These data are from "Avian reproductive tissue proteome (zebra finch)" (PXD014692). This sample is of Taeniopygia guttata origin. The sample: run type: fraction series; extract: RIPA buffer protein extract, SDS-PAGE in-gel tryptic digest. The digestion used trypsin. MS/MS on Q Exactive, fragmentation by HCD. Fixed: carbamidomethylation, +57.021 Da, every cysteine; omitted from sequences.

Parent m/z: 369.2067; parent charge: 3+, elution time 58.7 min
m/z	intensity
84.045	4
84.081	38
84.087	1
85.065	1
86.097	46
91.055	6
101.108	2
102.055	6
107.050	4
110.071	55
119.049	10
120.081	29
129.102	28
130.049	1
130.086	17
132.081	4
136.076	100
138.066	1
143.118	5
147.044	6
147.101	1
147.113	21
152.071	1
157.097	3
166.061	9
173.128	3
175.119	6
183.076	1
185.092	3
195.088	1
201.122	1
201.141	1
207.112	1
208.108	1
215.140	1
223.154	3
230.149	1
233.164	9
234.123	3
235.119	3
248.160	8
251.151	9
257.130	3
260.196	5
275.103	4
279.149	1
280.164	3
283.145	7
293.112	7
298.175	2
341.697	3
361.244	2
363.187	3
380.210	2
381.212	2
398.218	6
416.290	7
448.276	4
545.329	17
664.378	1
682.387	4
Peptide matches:
* YFIHPSITK (prob. 99%)
Modifications: none; Chemical formula: C54H80N12O13; Precursor mass error: +1.3 ppm; Share of listed intensity explained: 78%; Species: Taeniopygia guttata; Observed mass: 1104.598 Da; Order taken from the database: Y1-I3
Fragment matches: 84.081 is imm K-NH3, 86.097 is imm L/I, 101.108 is imm K, 110.071 is imm H, 120.081 is imm F, 129.102 is y1-H2O, 130.086 is y1-NH3, 136.076 is imm Y, 147.113 is y1, 157.097 is internal PS-CO, 173.128 is internal SI-CO, 185.092 is internal PS, 201.122 is internal SI, 215.140 is internal IT, 223.154 is internal IH-CO, 230.149 is y2-H2O, 235.119 is internal HP, 248.160 is y2, 251.151 is internal IH, 280.164 is internal PSI-H2O, 283.145 is a2, 298.175 is internal PSI, 341.697 is y6^2+, 361.244 is y3, 398.218 is internal FIH, 448.276 is y4, 545.329 is y5, 664.378 is y6-H2O, 682.387 is y6